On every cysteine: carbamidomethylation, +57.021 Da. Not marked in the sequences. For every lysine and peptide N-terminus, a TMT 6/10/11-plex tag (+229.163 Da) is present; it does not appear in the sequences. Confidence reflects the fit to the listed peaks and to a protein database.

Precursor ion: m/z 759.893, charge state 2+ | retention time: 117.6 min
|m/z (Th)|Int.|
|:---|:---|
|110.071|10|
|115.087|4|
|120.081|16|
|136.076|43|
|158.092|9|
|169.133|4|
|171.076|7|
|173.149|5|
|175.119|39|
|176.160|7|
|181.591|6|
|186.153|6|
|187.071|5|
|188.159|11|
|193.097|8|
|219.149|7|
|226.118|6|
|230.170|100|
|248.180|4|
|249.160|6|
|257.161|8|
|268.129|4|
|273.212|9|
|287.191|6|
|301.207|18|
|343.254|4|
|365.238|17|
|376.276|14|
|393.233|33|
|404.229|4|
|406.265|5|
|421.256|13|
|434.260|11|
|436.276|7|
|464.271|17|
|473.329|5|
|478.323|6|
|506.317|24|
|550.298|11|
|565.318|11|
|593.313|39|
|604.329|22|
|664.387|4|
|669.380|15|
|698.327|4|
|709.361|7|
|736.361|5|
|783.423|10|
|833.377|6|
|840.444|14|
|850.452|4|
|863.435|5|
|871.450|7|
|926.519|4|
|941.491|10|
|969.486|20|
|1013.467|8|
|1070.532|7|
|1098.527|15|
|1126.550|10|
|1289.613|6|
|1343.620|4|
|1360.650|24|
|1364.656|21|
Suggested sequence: YLYNGEEFVR
Chance of being right: 99%
Calculated mass: 1517.7717 Da; Share of listed intensity explained: 56%; Bond coverage: 8 of 9; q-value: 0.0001; Neutral mass: 1517.771 Da; Order taken from the database: F8-V9
Annotated peaks: 175.12 is y1, 421.26 is y3, 550.30 is y4, 736.36 is y6, 1013.47 is y8, 1126.55 is y9, 393.23 is b1, 506.32 is b2, 669.38 is b3, 783.42 is b4, 840.44 is b5, 969.49 is b6, 1098.53 is b7, 158.09 is y1-NH3, 257.16 is y2-NH3, 404.23 is y3-NH3, 833.38 is y7-NH3, 365.24 is a1, 478.32 is a2, 941.49 is a6, 1070.53 is a7, 187.07 is GE internal, 120.08 is imm. F, 136.08 is imm. Y, 230.17 is whole tag

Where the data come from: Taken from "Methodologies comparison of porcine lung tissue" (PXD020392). This sample is of Sus scrofa domesticus origin. Recorded for this sample: material: lung tissue; tmt mix: control and hydrogen sulfide inhalation lung samples; fraction: fraction 4. Digestion: trypsin. Fragmentation by HCD; spectra measured on Orbitrap Fusion Lumos.